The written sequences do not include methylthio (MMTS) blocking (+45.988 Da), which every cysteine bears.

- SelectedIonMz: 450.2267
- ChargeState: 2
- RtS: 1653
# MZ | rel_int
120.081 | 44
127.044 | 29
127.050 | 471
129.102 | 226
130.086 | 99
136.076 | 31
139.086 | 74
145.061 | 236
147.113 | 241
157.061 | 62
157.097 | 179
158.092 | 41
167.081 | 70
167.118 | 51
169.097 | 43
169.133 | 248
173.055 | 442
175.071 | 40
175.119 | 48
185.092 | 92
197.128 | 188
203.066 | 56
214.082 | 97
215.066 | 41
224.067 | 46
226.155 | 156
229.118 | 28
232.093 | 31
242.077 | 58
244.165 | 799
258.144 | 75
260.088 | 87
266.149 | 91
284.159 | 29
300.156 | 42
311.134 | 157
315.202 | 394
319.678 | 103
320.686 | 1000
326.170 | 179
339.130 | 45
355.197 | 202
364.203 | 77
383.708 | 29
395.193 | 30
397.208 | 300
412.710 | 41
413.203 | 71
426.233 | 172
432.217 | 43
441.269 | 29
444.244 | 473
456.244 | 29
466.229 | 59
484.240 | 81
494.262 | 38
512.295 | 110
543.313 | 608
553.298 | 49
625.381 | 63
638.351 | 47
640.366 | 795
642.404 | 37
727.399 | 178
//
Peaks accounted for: [(129.10, "y1-H2O"), (130.09, "y1-NH3"), (145.06, "a2"), (147.11, "y1"), (157.10, "SP-CO internal"), (167.08, "SP-H2O internal"), (169.10, "AP internal"), (169.13, "PV-CO internal"), (173.06, "b2"), (175.07, "DS-CO internal"), (185.09, "SP internal"), (197.13, "PV internal"), (203.07, "DS internal"), (226.16, "y2-H2O"), (229.12, "VE internal"), (232.09, "a3"), (242.08, "b3-H2O"), (244.17, "y2"), (260.09, "b3"), (266.15, "SPV-H2O internal"), (284.16, "SPV internal"), (300.16, "VEA internal"), (315.20, "y3"), (320.69, "y6 2+"), (326.17, "PVE internal"), (339.13, "b4-H2O"), (355.20, "y7-H2O 2+"), (364.20, "y7 2+"), (397.21, "PVEA internal"), (412.71, "y8-H2O 2+"), (413.20, "y8-NH3 2+"), (426.23, "y4-H2O"), (444.24, "y4"), (494.26, "PVEAP internal"), (543.31, "y5"), (640.37, "y6"), (727.40, "y7")]
Call: GDSPVEAPK
Probability correct: 0.99
Also possible: -
PTMs: none
Molecular formula: C38H62N10O15
Calculated mass: 898.4396 Da
Backbone bonds with an ion: 7 of 8
Protein's organism: Marchantia polymorpha
Observed mass: 898.439 Da

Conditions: Species: Marchantia polymorpha. Digest: trypsin. Fragmentation was carried out by HCD, with Orbitrap Exploris 480 as the instrument.